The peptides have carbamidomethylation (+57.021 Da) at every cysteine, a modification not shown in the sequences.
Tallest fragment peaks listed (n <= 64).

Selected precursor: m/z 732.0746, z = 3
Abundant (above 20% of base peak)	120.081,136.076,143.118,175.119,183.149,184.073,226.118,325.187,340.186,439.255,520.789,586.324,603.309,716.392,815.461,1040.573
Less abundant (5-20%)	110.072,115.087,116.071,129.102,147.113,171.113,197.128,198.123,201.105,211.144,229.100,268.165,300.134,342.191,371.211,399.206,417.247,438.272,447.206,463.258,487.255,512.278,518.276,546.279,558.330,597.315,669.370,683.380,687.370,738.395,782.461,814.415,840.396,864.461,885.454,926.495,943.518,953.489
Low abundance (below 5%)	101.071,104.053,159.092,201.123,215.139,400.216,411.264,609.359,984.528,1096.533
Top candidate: GIPIEVFPMAVPQVLGELER
Certainty: good
Close rivals: n/a
Elemental formula: C101H164N24O28S | Monoisotopic mass: 2193.1868 Da | Source protein: Ribose-5-phosphate isomerase (ppm-3, V5IM49) | Taxon: Neurospora crassa | Precursor neutral mass: 2193.202 Da | Order not fixed by the main ion series: G1-I2, I4-V6, F7-M9, A10-V11, G16-E17, L18-E19
Assigned peaks:
- 175.119: y1+ +R
- 417.247: y3+ +LE
- 603.309: y5+ +GE
- 716.392: y6+ +L
- 815.461: y7+ +V
- 943.518: y8+ +Q
- 1040.573: y9+ +P
- 520.789: y9++
- 171.113: b2+ +GI
- 268.165: b3+ +P
- 609.359: b6+ +IEV
- 984.528: b9+ +FPM
- 400.216: y3-NH3+
- 926.495: y8-NH3+
- 463.258: y8-H2O++
- 512.278: y9-NH3++
- 143.118: a2+
- 183.149: internal IP-CO
- 197.128: internal VP
- 198.123: internal PQ-CO
- 201.105: internal PM-CO
- 211.144: internal IP
- 226.118: internal PQ
- 229.100: internal PM
- 325.187: internal VPQ
- 340.186: internal PIE
- 399.206: internal PMAV
- 438.272: internal PQVL
- 439.255: internal PIEV
- 447.206: internal FPMA
- 586.324: internal PIEVF
- 683.380: internal PIEVFP
- 101.071: Imm-Q
- 104.053: Imm-M
- 120.081: Imm-F

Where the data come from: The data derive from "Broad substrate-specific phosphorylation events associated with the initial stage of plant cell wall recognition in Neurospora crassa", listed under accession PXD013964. The origin of the sample is Neurospora crassa. Recorded for this sample: strain: FGSC 2489; genotype: wild type; medium: Vogel's salts, pre-grown on 2% sucrose; treatment: glucomannodextrins; dose: 2 mM; time: 2 minute. Proteins were proteolysed with trypsin. Note that the instrument was Q Exactive.